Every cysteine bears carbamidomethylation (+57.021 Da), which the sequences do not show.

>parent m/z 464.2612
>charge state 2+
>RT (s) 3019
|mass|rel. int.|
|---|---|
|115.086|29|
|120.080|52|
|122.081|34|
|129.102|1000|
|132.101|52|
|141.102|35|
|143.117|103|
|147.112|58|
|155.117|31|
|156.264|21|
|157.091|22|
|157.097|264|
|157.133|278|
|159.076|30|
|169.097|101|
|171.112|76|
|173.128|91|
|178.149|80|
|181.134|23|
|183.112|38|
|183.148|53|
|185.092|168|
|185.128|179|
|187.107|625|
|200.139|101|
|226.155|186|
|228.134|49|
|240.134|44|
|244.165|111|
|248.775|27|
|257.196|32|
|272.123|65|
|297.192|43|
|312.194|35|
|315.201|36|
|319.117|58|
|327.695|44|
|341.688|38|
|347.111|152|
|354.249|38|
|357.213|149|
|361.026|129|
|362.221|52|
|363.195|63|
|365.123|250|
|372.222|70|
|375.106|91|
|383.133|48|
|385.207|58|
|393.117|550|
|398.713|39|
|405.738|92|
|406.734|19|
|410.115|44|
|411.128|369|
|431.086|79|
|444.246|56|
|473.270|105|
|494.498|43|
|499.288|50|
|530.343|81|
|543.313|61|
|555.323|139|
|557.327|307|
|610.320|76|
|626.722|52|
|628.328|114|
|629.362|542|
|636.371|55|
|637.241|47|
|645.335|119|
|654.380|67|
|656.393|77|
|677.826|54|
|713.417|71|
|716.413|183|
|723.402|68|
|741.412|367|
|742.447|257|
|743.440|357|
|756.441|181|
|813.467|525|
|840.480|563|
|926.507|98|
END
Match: SPSIKDLPA
Reliability: near certain, 98%
Not ruled out: none close
Chemical formula: C41H70N10O14; Calculated monoisotopic mass: 926.5073 Da; Precursor error: +0.6 ppm; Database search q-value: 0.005; Protein's organism: Homo sapiens; Observed mass: 926.508 Da; Order taken from the database: K5-D6, P8-A9
Fragment annotation:
157.097 → a2
169.097 → y2-18
185.092 → b2
187.107 → y2
272.123 → b3
357.213 → a4
372.222 → y7(2+)
385.207 → b4
444.246 → int(SIKD)
543.313 → y5
610.320 → b6-18
628.328 → b6
654.380 → int(PSIKDL)
656.393 → y6
713.417 → a7
723.402 → b7-18
741.412 → b7
840.480 → y8

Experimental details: Sample from Homo sapiens. Immunopeptidomics of the Jurkat T-cell leukemia line, in which HLA class I peptides were isolated after cell lysis with different detergents at concentrations above or below their critical micelle concentration. The data serve to test a computational pipeline that refines peptide-spectrum assignment using the HLA allele binding specificities of the cell line. The sample: strain: Jurkat; material: cells; health: T-cell acute lymphoblastic leukemia; treatment: lysis with sodium deoxycholate; dose: 0.25% (w/v); extract: HLA class I immunoprecipitation (W6/32); fraction: pooled even fractions. A protease was not used on the sample before the peptides were measured. Spectra from Orbitrap Fusion Lumos.